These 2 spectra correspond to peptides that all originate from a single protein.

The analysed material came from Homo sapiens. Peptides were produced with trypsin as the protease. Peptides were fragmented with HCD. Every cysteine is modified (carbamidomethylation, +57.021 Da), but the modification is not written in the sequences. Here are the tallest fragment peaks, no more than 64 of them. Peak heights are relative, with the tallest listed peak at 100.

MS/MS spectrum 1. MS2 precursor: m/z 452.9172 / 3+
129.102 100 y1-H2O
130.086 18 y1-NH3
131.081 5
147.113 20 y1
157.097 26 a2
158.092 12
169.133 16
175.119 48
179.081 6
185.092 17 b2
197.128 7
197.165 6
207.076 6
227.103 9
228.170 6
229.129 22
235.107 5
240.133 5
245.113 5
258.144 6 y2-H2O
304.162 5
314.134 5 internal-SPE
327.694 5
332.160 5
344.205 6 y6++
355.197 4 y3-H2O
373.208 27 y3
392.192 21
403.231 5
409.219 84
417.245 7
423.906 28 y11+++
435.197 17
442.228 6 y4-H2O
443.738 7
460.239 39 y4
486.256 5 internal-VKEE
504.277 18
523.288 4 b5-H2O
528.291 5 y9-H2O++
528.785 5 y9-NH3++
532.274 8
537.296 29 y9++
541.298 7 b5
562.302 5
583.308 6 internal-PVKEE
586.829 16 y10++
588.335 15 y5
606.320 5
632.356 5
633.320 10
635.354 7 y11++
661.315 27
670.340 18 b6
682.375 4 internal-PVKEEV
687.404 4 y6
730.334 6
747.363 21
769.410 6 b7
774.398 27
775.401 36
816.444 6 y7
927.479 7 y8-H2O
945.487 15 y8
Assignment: SPVKEEVKSPEK - 99%

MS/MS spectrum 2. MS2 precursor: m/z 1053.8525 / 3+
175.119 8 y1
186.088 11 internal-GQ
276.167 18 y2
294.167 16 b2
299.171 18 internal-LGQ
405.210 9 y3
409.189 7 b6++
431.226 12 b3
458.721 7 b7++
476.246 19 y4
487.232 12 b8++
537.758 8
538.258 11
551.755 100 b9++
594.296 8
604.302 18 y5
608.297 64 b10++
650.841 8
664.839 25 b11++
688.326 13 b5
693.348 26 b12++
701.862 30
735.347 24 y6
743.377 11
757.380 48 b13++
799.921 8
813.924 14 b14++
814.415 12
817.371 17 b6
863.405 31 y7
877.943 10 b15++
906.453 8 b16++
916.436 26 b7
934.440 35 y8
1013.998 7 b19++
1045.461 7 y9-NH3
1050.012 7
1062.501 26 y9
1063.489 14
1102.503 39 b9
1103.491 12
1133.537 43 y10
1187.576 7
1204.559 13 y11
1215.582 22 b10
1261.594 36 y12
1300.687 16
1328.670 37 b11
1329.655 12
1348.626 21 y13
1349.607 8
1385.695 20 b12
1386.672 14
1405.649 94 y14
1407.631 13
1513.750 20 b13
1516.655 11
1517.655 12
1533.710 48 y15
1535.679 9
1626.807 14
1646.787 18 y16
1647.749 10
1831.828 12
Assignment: RHHQEEVGELLGQIQGSGAAQAQMQAETR - 99%

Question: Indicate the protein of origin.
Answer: Neurofilament heavy polypeptide (NEFH, P12036).

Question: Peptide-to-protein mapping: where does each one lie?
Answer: RHHQEEVGELLGQIQGSGAAQAQMQAETR (232-260), SPVKEEVKSPEK (787-798).

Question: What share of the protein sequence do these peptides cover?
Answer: Sequence coverage: 41/1020 residues, 4%.